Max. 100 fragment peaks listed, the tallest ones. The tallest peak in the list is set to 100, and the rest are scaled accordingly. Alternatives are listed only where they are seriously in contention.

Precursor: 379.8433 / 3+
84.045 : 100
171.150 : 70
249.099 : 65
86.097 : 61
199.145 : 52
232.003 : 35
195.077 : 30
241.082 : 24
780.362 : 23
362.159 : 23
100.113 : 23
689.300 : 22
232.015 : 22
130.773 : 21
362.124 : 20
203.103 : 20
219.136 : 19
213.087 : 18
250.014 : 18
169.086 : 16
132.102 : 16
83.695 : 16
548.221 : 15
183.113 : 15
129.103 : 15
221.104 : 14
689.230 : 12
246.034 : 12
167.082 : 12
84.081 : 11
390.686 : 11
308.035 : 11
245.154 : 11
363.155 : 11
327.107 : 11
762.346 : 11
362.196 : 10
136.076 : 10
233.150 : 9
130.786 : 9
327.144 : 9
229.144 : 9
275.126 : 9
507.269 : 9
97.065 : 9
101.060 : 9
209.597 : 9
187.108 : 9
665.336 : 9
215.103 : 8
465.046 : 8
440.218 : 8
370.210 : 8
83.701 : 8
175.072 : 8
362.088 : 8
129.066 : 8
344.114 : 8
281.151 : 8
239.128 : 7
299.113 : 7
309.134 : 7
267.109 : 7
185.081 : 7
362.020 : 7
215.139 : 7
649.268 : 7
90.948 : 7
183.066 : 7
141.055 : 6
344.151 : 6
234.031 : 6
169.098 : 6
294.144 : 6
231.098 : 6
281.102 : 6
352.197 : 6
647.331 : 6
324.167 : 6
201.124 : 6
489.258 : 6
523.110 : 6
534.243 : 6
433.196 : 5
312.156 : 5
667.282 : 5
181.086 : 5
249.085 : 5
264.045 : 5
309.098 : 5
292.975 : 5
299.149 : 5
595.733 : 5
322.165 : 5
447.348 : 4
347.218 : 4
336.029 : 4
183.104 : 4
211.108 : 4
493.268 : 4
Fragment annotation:
132.102: y1 +L
233.150: y2 +T
370.210: y3 +H
507.269: y4 +H
665.336: y6 +GT
780.362: y7 +D
390.686: y7^2+
440.218: y8^2+ +V
215.139: y2-18
352.197: y3-18
489.258: y4-18
647.331: y6-18
324.167: y6-18^2+
762.346: y7-18
241.082: b2-18
231.098: a2
84.045: Imm-E-18
86.097: Imm-L/I
Candidate: EEVDGTHHTL
Match probability: 99%
Modifications: none | Chemical formula: C47H72N14O19 | Calculated monoisotopic mass: 1136.5098 Da | Precursor mass error: -1.5 ppm | Bond coverage: 7 of 9 | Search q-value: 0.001 | Taxon: Homo sapiens

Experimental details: The sample analysed here came from Homo sapiens. Recorded for this sample: material: leukemic blasts; clinical group: acute myeloid leukemia; extract: MHC class I peptides. Which protease was used? None; the peptides were measured undigested. The peptides were measured on Q Exactive HF.